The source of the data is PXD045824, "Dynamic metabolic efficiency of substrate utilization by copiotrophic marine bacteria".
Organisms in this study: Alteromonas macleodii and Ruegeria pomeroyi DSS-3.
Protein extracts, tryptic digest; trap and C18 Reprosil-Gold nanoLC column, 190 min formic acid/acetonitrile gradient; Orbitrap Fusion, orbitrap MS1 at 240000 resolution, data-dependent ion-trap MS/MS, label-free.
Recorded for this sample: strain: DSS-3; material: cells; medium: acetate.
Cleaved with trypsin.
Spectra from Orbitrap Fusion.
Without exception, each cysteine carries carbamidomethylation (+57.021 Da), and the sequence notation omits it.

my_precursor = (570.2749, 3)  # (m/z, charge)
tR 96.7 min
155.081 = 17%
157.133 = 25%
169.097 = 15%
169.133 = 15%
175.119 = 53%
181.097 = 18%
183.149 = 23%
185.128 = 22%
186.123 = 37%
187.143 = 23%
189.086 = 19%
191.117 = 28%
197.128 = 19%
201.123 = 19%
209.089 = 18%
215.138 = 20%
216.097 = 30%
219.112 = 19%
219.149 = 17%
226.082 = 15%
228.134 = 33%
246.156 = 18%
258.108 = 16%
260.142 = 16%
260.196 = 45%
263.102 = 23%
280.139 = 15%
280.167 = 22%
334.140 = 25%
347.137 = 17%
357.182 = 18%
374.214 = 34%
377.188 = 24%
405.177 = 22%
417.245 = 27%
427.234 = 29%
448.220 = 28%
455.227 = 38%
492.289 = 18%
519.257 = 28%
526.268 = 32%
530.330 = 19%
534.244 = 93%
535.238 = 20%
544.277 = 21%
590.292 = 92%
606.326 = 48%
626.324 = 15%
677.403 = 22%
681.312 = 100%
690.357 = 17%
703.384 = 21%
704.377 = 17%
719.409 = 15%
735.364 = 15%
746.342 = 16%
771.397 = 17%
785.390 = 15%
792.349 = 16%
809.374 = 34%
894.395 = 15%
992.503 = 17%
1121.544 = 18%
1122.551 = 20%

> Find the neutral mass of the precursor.
1707.803 Da, where the mass equals 3 times (m/z − 1.00728).

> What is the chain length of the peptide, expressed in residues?
Number of residues: 14.

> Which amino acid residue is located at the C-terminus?
R = arginine.

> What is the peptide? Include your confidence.
1. EPVFALNEQFCQAR [99%]

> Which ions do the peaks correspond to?
mz,ion
175.119,y1
209.089,b2-H2O
246.156,y2
374.214,y3
405.177,int EQF
455.227,b4-H2O
526.268,b5-H2O
534.244,y4
544.277,b5
681.312,y5
771.397,b7
792.349,y6-NH3
809.374,y6

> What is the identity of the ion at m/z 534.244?
At m/z 534.244: y4, corresponding to the last 4 residues (CQAR), charge 1+.

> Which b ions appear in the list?
b5 and b7.

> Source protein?
Peptidoglycan binding-like domain-containing protein (SPO2746, Q5LPV3, Ruegeria pomeroyi), residues 242 to 255.